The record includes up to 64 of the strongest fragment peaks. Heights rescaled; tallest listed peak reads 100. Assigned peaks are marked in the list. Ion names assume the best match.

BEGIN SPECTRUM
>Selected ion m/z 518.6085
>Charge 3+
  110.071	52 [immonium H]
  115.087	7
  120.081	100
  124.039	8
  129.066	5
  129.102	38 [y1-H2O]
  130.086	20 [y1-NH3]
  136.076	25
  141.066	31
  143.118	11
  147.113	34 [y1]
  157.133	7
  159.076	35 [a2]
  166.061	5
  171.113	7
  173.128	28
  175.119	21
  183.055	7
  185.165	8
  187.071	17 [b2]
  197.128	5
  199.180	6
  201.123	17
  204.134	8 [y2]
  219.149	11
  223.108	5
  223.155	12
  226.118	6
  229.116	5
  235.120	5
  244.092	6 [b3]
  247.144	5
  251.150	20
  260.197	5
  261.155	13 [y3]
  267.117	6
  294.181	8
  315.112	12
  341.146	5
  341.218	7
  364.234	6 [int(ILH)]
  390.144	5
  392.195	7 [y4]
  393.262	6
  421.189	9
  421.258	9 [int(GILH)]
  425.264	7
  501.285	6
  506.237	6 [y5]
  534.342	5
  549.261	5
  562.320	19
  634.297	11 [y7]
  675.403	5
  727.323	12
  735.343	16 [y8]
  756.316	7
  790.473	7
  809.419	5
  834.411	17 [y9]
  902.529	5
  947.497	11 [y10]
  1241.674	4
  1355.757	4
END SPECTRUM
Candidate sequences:
- GEGILHIVTGANMGGK (99%)
Molecular formula: C66H112N20O21S | Share of listed intensity explained: 37% | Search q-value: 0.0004 | Measured neutral mass: 1552.804 Da | Residues the ladder does not order: G1-E2, I4-H6, G10-A11

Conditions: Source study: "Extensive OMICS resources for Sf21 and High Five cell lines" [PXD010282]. The study's record names Spodoptera frugiperda and Trichoplusia ni. Recorded for this sample: strain: Sf21; material: cells; extract: tryptic peptides, high pH reversed-phase prefractionated; method: MaxQuant Andromeda peak list, HCD FTMS. Protease: trypsin. Note that fragments of known charge are reported as if singly charged.